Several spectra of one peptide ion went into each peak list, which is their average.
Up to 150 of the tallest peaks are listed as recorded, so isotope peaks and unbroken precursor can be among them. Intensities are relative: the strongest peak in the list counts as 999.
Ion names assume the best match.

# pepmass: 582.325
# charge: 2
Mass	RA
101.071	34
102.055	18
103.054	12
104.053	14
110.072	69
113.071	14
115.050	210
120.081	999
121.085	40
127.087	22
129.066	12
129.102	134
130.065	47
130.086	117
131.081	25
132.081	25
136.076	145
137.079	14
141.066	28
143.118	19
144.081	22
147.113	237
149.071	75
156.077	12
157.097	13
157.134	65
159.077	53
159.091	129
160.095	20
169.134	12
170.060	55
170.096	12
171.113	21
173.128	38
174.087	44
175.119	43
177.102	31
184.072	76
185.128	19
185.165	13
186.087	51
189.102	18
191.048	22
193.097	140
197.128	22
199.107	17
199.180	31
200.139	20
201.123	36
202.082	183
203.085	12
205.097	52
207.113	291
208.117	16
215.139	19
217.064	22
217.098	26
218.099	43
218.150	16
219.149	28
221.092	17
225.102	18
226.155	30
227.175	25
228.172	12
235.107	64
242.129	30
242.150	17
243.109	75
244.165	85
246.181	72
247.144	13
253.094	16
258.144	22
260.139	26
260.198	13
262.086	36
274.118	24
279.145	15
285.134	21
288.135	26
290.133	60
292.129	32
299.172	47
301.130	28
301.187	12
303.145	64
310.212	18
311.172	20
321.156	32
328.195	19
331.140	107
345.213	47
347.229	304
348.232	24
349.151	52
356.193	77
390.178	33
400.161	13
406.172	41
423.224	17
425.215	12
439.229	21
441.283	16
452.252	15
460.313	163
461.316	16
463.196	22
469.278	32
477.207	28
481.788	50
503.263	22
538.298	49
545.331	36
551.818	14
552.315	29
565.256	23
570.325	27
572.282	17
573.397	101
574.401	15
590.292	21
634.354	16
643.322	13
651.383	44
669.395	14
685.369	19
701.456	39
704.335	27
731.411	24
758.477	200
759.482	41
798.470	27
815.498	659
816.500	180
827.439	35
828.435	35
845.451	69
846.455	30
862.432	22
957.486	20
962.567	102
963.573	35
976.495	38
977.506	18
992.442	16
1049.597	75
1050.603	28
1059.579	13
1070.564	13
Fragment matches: 147.113 [y1]; 246.181 [y2]; 347.229 [y3]; 460.313 [y4]; 573.397 [y5]; 701.456 [y6]; 758.477 [y7]; 815.498 [y8]; 962.567 [y9]; 481.788 [y9 2+]; 1049.597 [y10]; 115.050 [b1]; 202.082 [b2]; 349.151 [b3]; 406.172 [b4]; 463.196 [b5]; 704.335 [b7]; 129.102 [y1-H2O]; 130.086 [y1-NH3]; 228.172 [y2-H2O]; 798.470 [y8-NH3]; 184.072 [b2-H2O]; 331.140 [b3-H2O]; 174.087 [a2]; 321.156 [a3]; 173.128 [int. TV-CO]; 177.102 [int. FG-CO]; 186.087 [int. GQ]; 197.128 [int. IT-H2O]; 199.180 [int. II-CO]; 201.123 [int. TV]; 205.097 [int. FG]; 207.113 [int. SF-CO]; 215.139 [int. IT]; 217.098 [int. SF-H2O]; 227.175 [int. II]; 235.107 [int. SF]; 242.150 [int. QI]; 243.109 [int. GGQ]; 274.118 [int. SFG-H2O]; 292.129 [int. SFG]; 299.172 [int. GQI]; 356.193 [int. GGQI]; 390.178 [int. FGGQ]; 101.071 [imm(Q)]; 120.081 [imm(F)]; 121.085 [imm(F) isotope]; 203.085 [b2 isotope]; 208.117 [int. SF-CO isotope]; 348.232 [y3 isotope]; 461.316 [y4 isotope]; 574.401 [y5 isotope]; 759.482 [y7 isotope]; 816.500 [y8 isotope]; 963.573 [y9 isotope]; 1050.603 [y10 isotope]
Matches:
1) (carb)-ASFGGQIITVK, probability 99%
Formula: C52H86N14O16; Matched intensity: 66%; Bonds covered: 10 of 10; Stretches of unproven order: none

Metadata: Source organism: Escherichia coli. MS/MS fragmentation: HCD.